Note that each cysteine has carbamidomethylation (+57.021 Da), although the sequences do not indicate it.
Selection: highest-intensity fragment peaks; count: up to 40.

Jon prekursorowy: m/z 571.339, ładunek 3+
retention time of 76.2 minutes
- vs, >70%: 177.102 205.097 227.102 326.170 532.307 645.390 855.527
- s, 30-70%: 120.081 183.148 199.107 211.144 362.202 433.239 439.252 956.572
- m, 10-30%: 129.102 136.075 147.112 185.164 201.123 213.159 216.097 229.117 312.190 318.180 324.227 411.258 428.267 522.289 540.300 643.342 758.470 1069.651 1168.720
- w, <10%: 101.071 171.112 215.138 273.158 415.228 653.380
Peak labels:
y1+	147.112
y3+	362.202
y4+	433.239
y5+	532.307
y6+	645.390
y7+	758.470
y8+	855.527
y8++	428.267
y9+	956.572
y10+	1069.651
y11+	1168.720
b2+	205.097
b3+	318.180
b4+	415.228
b6+	643.342
y1-H2O+	129.102
a2+	177.102
int VA	171.112
int LP-CO	183.148
int VL-CO	185.164
int TP	199.107
int EV-CO	201.123
int LP	211.144
int VL	213.159
int LT	215.138
int SQ	216.097
int PE	227.102
int EV	229.117
int LTP	312.190
int PLI	324.227
int PEV	326.170
int VLTP	411.258
int LPEV	439.252
int PEVLT	540.300
imm. Q	101.071
imm. F	120.081
Interpretation: GFLPEVLTPLIVASQK, near certain, 99%
Elemental formula: C81H134N18O22
Intensity explained: 96%
Bond coverage: 13 of 15
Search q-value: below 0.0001
Source protein: Electron transfer flavoprotein subunit alpha (LOC116297087, A0A6P8HXJ6)
Measured neutral mass: 1710.995 Da
Order taken from the database: G1-F2, S14-Q15

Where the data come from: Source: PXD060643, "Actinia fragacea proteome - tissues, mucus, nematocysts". The sample was obtained from Actinia fragacea. Digestion of the proteins employed trypsin. MS used: Q Exactive HF.